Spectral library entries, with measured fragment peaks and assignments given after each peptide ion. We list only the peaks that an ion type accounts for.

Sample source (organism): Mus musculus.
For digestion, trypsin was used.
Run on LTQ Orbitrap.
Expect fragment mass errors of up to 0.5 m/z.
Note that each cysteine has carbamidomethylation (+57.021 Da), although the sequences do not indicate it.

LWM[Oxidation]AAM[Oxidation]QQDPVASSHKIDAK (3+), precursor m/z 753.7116
300.22,6.2[b2] 447.32,7.5[b3]
577.04,25.7[y11^2+] 589.41,10.7[b5]
634.69,9.6[y12^2+] 654.29,38.5[y18^3+]
689.57,7.1[y13-H2O^2+] 698.85,9.9[y13^2+]
731.39,8.6[b13^2+] 736.34,22.2[b6]
737.46,9.2[b6 13C] 836.03,24.6[y15^2+]
871.62,24.6[y16^2+] 907.31,100.0[y17^2+ or b16^2+]
980.58,59.6[y18^2+] 1021.83,99.9[b18^2+]
1107.42,13.7[b9] 1152.65,7.7[y11]
Reliability: 0.99

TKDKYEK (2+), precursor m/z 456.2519
230.30,6.3[b2] 327.21,3.1[b3-H2O]
345.33,6.8[b3] 447.52,100.0[p-H2O^2+]
567.51,9.4[y4] 664.45,15.6[y5-H2O]
682.45,43.5[y5] 683.53,13.9[y5 13C]
747.55,4.8[b6-H2O] 765.66,17.5[b6]
766.63,3.6[b6 13C]
Reliability: 0.98